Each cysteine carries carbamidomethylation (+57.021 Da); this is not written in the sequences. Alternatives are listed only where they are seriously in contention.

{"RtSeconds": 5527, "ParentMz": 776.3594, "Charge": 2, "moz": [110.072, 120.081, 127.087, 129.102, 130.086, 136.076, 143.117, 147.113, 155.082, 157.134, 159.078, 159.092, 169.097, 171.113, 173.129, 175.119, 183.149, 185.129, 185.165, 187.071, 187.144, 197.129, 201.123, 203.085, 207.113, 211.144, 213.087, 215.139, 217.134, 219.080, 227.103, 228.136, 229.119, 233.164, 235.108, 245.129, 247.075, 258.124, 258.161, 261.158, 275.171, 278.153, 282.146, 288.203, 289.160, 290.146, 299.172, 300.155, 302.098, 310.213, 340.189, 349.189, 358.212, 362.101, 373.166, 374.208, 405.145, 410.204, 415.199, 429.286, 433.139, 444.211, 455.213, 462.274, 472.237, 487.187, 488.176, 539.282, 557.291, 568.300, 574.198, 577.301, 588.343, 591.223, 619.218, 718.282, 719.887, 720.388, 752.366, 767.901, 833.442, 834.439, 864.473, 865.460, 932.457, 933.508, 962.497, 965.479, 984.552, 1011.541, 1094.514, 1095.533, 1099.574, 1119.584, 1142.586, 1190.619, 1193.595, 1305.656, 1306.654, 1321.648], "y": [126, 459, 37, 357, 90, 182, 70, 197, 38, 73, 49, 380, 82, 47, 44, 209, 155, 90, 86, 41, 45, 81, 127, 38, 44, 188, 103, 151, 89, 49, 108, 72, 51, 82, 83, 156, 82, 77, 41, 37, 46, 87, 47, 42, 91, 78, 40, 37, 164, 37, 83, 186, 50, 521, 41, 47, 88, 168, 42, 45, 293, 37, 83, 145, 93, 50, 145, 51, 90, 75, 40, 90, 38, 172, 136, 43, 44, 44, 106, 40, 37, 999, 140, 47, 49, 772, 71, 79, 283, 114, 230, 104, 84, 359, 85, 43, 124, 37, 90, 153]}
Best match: MDDAWVGSIDIAMK (almost certain, 99%)
Mods: none
Calculated mass: 1550.7109 Da
Share of listed intensity explained: 45%
Cleavages seen: 10 of 13
Peaks accounted for:
- y1, 147.113
- y2, 278.153
- y3, 349.189
- y4, 462.274
- y5, 577.301
- y8, 834.439
- y9, 933.508
- y10, 1119.584
- y11, 1190.619
- y12, 1305.656
- b2, 247.075
- b3, 362.101
- b4, 433.139
- b5, 619.218
- b6, 718.282
- y1-H2O, 129.102
- y1-NH3, 130.086
- a2, 219.080
- a4, 405.145
- a5, 591.223
- int. DIA, 300.155
- int. DDA, 302.098
- int. DDAW, 488.176
- W immonium, 159.092

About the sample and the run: The sample material stems from Methylocystis hydrogenophila. The sample: strain: SC2; material: cells. Peptides were produced with trypsin as the protease. The experiment used Q Exactive as its mass spectrometer.